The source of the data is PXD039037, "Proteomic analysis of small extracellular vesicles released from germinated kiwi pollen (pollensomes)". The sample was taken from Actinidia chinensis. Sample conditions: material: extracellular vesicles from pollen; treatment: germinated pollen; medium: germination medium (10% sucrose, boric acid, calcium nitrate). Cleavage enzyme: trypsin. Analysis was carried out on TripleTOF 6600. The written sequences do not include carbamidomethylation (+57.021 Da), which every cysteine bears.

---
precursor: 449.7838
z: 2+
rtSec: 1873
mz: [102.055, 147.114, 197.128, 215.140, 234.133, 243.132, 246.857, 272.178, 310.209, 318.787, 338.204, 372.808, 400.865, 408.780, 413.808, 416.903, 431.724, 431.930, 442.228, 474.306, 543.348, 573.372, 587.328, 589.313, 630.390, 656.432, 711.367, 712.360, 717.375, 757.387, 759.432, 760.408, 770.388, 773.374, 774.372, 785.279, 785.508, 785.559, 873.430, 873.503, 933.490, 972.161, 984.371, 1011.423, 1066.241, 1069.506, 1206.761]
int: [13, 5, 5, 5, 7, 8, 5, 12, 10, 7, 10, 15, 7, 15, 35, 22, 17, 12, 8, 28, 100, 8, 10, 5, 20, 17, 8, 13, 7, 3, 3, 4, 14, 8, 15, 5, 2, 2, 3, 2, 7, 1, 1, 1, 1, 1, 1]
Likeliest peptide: ELIPLVSK - 85%
Formula: C42H75N9O12; Calculated monoisotopic mass: 897.5535 Da; Precursor mass error: -0.5 ppm; Bond coverage: 3 of 7; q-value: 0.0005; Residues the ladder does not order: E1-L2, P4-S7
Peak labels:
147.114,y1
543.348,y5
272.178,y5(2+)
656.432,y6
243.132,b2
338.204,b3-18
102.055,a1
215.140,a2
310.209,int PLV
Likely also present: KVDMLEGVSIVR, 3+, precursor 449.26. Ions: y4 474.306, y5 573.372, y6 630.390, y7 759.432